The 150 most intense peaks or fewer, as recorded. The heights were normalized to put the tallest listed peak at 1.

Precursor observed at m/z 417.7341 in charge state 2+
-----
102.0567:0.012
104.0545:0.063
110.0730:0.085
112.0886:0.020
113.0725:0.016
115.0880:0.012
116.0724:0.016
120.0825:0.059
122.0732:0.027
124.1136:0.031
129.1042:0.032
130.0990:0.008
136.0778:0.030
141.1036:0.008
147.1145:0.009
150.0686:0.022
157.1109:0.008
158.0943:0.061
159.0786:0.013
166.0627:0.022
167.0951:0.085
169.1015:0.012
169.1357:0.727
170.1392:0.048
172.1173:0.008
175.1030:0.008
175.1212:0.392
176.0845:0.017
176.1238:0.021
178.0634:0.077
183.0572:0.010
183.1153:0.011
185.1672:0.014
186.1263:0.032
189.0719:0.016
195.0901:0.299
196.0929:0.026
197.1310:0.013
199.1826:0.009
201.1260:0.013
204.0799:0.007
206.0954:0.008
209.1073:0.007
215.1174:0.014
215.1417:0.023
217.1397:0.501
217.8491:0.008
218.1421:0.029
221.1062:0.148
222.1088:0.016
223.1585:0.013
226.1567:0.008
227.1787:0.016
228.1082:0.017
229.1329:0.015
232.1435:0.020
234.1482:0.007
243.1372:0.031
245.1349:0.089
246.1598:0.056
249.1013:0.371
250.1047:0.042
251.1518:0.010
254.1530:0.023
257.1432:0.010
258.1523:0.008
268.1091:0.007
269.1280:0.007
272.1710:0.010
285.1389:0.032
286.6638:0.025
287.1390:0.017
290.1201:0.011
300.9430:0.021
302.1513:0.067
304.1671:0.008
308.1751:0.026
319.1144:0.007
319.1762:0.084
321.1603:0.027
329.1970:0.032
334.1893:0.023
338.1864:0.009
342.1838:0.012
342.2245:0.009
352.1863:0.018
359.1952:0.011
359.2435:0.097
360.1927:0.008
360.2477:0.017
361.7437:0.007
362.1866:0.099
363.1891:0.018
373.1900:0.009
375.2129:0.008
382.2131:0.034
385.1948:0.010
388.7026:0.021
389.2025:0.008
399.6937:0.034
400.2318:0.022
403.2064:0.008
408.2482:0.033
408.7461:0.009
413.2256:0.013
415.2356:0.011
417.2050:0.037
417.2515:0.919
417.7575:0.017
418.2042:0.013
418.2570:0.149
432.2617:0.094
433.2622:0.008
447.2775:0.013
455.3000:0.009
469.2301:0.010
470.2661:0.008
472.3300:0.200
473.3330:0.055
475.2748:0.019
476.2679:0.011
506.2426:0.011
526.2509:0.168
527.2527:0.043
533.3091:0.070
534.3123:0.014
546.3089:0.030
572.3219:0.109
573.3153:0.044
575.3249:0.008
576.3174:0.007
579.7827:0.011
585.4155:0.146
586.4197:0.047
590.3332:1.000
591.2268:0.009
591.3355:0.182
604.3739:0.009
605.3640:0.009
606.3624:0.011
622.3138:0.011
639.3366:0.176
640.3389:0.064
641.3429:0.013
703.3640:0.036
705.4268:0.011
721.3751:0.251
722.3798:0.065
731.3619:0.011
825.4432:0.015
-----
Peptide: LMGTISGR, 99%
Formula: C34H63N11O11S; Calculated monoisotopic mass: 833.4429 Da; Mass error: +12.8 ppm; Intensity explained: 37%; Backbone bonds with an ion: 7 of 7; Protein match: DUF1810 family protein (KII88_08590, A0AB35G1K8); Organism: Leuconostoc gelidum; Neutral mass: 833.454 Da
Fragment annotation:
imm(M): 104.0545
imm(R-NH3): 112.0886
y1-H2O: 157.1109
y1-NH3: 158.0943
internal GT: 159.0786
y1: 175.1212
y1 iso1: 176.1238
internal IS-H2O: 183.1153
internal MG: 189.0719
internal TI-H2O: 197.1310
internal IS: 201.1260
y2-NH3: 215.1174
internal TI: 215.1417
a2: 217.1397
a2 iso1: 218.1421
y2: 232.1435
b2: 245.1349
y5-H2O²⁺: 258.1523
y6-H2O²⁺: 286.6638
internal MGT: 290.1201
y3: 319.1762
y7-H2O²⁺: 352.1863
internal GTIS: 359.1952
a4: 375.2129
b4-H2O: 385.1948
b4: 403.2064
y4-NH3: 415.2356
y4: 432.2617
y4 iso1: 433.2622
y5: 533.3091
y5 iso1: 534.3123
y6-H2O: 572.3219
y6: 590.3332
y6 iso1: 591.3355
y7-H2O: 703.3640
y7: 721.3751
y7 iso1: 722.3798

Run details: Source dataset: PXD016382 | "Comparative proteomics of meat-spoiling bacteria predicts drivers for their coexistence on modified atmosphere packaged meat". Sample details: material: bacterial cells; medium: meat simulation medium; time: exponential growth phase. Cleaved with trypsin. Fragmentation was carried out by HCD, with Q Exactive HF-X as the instrument.